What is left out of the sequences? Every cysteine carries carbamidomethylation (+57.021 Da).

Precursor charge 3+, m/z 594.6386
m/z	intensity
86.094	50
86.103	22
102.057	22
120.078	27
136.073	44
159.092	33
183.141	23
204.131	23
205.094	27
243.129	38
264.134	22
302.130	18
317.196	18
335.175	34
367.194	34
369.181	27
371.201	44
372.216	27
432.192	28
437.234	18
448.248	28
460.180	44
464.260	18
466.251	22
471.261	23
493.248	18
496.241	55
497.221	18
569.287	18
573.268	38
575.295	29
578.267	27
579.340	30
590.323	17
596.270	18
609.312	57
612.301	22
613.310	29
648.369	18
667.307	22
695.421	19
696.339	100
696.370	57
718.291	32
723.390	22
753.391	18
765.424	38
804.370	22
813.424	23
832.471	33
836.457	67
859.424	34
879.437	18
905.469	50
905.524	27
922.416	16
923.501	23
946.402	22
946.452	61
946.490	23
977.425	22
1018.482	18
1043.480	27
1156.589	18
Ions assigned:
ion	m/z
y2	204.131
y3	367.194
y4	496.241
y6	696.370
y7	859.424
y8	946.452
b6	579.340
b7	765.424
b8	836.457
b9	923.501
b5-H2O	448.248
Imm-L/I	86.094
Imm-Y	136.073
Imm-W	159.092
Peptide: LPGPTLWASYSLEYGK
How sure: 99%
Modifications: none; Elemental formula: C85H124N18O24; Calculated mass: 1780.9036 Da; Matched intensity: 30%; Backbone bonds with an ion: 8 of 15; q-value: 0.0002; Measured neutral mass: 1780.894 Da; Order not shown by the fragments: L1-L6, S11-L12, G15-K16

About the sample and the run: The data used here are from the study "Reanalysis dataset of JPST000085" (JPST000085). Sample organism: Homo sapiens. The peptides come from proteins digested with trypsin. The mass spectrometer used for acquisition was TripleTOF 5600.